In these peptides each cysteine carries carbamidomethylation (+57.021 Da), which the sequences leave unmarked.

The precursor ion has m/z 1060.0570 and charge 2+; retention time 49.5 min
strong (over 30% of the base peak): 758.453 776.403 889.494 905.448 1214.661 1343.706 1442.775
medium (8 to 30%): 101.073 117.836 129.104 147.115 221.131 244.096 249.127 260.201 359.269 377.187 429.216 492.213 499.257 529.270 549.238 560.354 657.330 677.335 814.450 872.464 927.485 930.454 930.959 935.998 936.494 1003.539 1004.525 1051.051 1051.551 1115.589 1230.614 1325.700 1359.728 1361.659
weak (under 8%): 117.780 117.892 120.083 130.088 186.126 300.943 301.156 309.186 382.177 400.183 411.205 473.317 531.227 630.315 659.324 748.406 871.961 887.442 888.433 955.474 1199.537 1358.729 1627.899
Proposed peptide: TFQDGKVEPIDMPTSNVLK
Confidence in the match: confident, 99%
Elemental formula: C93H151N23O31S | Precursor mass error: +15.4 ppm | Intensity explained: 87% | Species: Carnobacterium divergens | Neutral mass: 2118.099 Da
Fragment matches:
101.073,Q immonium
120.083,F immonium
129.104,y1-H2O
130.088,y1-NH3
147.115,y1
186.126,internal GK
221.131,a2
244.096,internal QD
249.127,b2
260.201,y2
301.156,internal DGK
359.269,y3
377.187,b3
429.216,internal QDGK
473.317,y4
492.213,b4
499.257,internal PTSNV
531.227,b5-H2O
549.238,b5
659.324,b6-H2O
677.335,b6
748.406,a7
758.453,y7
776.403,b7
814.450,y15^2
871.961,y16^2
872.464,y8-NH3
887.442,b8-H2O
889.494,y8
905.448,b8
927.485,y17-NH3^2
930.454,b17^2
930.959,b17^2 13C
935.998,y17^2
936.494,y17^2 13C
1004.525,y9
1051.051,precursor-H2O^2
1051.551,precursor-NH3^2
1115.589,b10
1214.661,y11
1230.614,b11
1325.700,y12-H2O
1343.706,y12
1361.659,b12
1442.775,y13
1627.899,y15

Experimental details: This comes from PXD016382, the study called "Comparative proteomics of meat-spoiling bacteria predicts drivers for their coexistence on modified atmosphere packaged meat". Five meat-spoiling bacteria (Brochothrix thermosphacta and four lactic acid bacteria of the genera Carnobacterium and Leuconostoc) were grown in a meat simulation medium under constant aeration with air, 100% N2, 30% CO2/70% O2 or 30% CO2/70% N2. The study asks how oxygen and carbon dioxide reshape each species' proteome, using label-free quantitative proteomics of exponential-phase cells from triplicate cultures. Sample conditions: material: bacterial cells; medium: meat simulation medium; time: exponential growth phase. Digestion of the proteins employed trypsin. Acquisition: HCD on Q Exactive HF-X.